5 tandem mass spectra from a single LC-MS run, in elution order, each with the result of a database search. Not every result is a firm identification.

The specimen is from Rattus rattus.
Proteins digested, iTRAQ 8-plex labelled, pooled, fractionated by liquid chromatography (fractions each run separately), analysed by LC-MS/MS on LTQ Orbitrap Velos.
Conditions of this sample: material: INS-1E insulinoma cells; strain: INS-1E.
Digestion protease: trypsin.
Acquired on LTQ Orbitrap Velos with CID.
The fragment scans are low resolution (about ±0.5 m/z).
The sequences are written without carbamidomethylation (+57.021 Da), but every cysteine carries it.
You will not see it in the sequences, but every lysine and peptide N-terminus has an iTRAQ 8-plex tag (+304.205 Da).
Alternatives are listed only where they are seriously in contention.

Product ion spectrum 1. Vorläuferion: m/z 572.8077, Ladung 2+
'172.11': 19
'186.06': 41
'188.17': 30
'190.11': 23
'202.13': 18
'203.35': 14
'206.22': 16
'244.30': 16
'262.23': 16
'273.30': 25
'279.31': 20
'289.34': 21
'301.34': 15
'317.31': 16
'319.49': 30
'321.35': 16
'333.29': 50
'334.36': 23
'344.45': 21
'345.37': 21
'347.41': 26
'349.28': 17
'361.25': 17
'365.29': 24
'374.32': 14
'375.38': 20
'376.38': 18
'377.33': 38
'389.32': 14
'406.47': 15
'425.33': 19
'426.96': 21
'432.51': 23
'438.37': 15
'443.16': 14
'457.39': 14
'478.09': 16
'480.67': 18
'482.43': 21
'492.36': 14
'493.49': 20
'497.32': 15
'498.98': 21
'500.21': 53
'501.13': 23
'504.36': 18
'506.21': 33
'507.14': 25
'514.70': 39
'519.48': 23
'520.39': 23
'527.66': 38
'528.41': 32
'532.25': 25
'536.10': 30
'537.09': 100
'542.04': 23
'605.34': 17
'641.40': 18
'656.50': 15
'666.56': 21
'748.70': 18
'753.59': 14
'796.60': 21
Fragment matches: no ion series assigned
Peptide call: unidentified

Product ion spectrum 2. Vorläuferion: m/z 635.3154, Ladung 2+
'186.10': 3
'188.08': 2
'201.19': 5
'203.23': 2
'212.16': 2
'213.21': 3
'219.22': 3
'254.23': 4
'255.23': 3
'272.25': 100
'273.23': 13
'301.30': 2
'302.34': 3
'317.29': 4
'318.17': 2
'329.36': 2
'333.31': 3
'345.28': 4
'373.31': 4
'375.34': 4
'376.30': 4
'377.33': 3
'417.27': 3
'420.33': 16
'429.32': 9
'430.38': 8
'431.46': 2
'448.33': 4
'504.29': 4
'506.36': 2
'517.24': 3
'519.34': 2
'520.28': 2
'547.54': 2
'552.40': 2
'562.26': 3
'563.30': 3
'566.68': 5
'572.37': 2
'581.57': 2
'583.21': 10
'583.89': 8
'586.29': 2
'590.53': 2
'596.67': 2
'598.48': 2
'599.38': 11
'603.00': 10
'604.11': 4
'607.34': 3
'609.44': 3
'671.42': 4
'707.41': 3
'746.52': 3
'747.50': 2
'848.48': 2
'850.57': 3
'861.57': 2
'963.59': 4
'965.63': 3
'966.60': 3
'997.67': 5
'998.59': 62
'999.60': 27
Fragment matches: no ion series assigned
Peptide call: unidentified

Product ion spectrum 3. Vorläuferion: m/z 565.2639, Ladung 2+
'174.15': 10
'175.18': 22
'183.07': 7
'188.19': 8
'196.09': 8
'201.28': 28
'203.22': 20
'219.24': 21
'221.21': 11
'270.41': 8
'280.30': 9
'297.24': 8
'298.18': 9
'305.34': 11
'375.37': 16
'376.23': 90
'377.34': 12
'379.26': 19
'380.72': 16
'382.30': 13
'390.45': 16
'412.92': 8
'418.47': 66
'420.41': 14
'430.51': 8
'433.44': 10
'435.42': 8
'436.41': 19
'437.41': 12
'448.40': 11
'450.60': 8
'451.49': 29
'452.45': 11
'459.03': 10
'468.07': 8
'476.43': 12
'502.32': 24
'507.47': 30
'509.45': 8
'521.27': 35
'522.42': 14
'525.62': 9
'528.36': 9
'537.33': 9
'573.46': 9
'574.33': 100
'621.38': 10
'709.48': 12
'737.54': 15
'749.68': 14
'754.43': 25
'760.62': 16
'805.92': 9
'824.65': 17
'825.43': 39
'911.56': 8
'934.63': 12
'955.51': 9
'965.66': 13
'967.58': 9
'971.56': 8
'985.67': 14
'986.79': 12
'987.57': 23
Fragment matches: no ion series assigned
Peptide call: not identified

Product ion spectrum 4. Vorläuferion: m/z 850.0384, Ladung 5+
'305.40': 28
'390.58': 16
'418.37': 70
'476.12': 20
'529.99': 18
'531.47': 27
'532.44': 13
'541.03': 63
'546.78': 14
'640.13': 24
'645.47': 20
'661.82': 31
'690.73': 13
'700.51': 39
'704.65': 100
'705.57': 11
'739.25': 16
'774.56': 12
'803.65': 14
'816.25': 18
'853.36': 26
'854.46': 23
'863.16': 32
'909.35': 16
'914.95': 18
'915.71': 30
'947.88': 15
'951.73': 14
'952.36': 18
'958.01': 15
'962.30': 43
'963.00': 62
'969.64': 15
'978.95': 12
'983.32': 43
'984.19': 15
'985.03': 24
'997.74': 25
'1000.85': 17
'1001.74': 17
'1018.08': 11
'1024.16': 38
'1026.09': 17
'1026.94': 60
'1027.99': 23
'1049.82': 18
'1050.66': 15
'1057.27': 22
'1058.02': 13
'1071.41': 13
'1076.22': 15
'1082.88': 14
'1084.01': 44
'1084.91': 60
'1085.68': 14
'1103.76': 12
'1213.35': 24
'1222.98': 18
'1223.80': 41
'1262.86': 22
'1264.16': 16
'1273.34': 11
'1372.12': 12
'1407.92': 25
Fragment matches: no ion series assigned
Peptide call: no confident match

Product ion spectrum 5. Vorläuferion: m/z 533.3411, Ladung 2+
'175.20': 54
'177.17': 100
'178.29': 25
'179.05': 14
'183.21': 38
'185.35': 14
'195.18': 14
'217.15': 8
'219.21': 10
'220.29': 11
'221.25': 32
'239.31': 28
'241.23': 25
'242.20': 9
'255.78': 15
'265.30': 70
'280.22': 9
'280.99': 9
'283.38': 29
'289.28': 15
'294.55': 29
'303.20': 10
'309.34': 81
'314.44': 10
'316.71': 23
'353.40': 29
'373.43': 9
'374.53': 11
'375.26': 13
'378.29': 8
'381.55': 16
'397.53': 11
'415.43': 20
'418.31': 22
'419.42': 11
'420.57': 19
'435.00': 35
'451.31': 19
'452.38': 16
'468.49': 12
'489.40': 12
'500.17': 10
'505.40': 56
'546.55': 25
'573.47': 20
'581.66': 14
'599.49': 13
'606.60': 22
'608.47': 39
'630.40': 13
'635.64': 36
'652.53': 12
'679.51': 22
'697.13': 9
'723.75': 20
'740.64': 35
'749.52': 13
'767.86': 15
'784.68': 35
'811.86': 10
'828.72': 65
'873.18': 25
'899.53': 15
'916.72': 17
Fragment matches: no ion series assigned
Peptide call: no confident match